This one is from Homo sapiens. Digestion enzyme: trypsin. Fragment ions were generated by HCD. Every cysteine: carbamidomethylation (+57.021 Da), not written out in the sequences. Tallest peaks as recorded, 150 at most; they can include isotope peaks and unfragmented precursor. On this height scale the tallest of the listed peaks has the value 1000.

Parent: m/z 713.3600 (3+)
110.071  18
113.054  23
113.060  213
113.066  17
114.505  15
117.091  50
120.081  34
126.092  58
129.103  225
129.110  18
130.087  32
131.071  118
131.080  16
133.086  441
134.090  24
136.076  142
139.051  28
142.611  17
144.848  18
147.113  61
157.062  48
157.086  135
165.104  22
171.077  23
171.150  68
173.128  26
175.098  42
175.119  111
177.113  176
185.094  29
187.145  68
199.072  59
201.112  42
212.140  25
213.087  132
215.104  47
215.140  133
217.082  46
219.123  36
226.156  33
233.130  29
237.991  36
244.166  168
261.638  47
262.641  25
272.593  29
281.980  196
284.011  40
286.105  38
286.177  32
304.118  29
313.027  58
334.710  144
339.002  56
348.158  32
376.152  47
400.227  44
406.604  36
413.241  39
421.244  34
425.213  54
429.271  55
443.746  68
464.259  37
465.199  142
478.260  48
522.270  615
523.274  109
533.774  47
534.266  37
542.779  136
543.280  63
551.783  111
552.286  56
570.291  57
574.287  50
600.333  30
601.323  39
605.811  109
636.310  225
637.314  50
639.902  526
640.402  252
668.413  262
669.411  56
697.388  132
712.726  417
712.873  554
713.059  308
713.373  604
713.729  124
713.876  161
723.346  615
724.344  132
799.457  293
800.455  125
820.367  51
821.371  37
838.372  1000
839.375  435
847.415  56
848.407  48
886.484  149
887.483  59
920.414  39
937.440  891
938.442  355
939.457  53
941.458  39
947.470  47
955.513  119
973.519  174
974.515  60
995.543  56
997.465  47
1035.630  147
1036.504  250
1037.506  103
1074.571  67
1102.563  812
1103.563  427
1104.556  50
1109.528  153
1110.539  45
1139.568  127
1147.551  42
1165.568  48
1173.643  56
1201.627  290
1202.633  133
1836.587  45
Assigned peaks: 175.119 [y1 +R]; 425.213 [y3 +YS]; 522.270 [y4 +P]; 261.638 [y4++]; 636.310 [y5 +N]; 723.346 [y6 +S]; 838.372 [y7 +D]; 937.440 [y8 +V]; 1036.504 [y9 +V]; 668.413 [b5]; 334.710 [b5++]; 799.457 [b6 +M]; 400.227 [b6++]; 886.484 [b7 +S]; 443.746 [b7++]; 973.519 [b8 +S]; 1102.563 [b9 +E]; 551.783 [b9++]; 1201.627 [b10 +V]; 601.323 [b10++]; 820.367 [y7-H2O]; 920.414 [y8-NH3]; 1147.551 [y10-H2O]; 955.513 [b8-H2O]; 478.260 [b8-H2O++]; 542.779 [b9-H2O++]; 1074.571 [a9]; 199.072 [internal SE-H2O]; 215.104 [internal VD]; 217.082 [internal SE]; 286.105 [internal SSE-H2O]; 304.118 [internal SSE]; 348.158 [internal PYS]; 136.076 [imm(Y)]; 523.274 [y4 isotope]; 543.280 [b9-H2O++ isotope]; 552.286 [b9++ isotope]; 637.314 [y5 isotope]; 669.411 [b5 isotope]; 724.344 [y6 isotope]; 800.455 [b6 isotope]; 821.371 [y7-H2O isotope]; 839.375 [y7 isotope]; 887.483 [b7 isotope]; 938.442 [y8 isotope]; 974.515 [b8 isotope]; 1037.506 [y9 isotope]; 1103.563 [b9 isotope]; 1202.633 [b10 isotope]
Proposed peptide: [Acetyl]-VRIEKMSSEVVDSNPYSR
Certainty: highly likely
Other possibilities: VRIEK[Acetyl]MSSEVVDSNPYSR (less likely)
Calculated monoisotopic mass: 2137.0474 Da
Precursor error: +5.0 ppm
Matched intensity: 54%
Bond coverage: 12 of 17
Protein: Ubiquitin-like modifier-activating enzyme 5 (UBA5, Q9GZZ9)